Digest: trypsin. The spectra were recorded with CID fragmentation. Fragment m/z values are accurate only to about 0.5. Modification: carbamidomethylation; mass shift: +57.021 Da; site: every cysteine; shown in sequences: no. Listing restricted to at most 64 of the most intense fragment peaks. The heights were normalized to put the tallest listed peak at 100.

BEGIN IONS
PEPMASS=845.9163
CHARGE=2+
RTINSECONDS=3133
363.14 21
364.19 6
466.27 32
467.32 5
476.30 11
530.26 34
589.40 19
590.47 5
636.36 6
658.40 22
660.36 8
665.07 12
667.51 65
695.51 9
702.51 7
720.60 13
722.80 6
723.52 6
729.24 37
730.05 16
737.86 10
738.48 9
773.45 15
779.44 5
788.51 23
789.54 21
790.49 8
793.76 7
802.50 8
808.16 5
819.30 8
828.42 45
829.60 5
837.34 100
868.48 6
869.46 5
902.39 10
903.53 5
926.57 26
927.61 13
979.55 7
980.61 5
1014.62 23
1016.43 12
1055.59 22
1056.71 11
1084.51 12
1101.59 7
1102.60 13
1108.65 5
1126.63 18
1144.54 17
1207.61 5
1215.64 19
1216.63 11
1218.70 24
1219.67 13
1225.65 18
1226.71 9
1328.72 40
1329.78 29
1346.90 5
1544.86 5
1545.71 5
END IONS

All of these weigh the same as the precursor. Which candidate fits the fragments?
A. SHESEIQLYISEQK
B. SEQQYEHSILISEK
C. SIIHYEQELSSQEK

B, sequence SEQQYEHSILISEK. b and y ions matched to peaks: 2 for A, 18 for B and 2 for C.

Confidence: 0.99
Marked peaks:
363.14  y3
364.19  y3 isotope
476.30  y4
589.40  y5
590.47  y5 isotope
636.36  b5
665.07  b11²⁺ or y11-H2O²⁺
702.51  y6
737.86  y12²⁺
789.54  y7
790.49  y7 isotope
802.50  y13²⁺
837.34  parent-H2O²⁺
902.39  b7
903.53  b7 isotope
926.57  y8
927.61  y8 isotope
1055.59  y9
1056.71  y9 isotope
1084.51  b9-H2O
1102.60  b9
1215.64  b10
1216.63  b10 isotope
1218.70  y10
1219.67  y10 isotope
1328.72  b11
1329.78  b11 isotope
1544.86  b13
1545.71  b13 isotope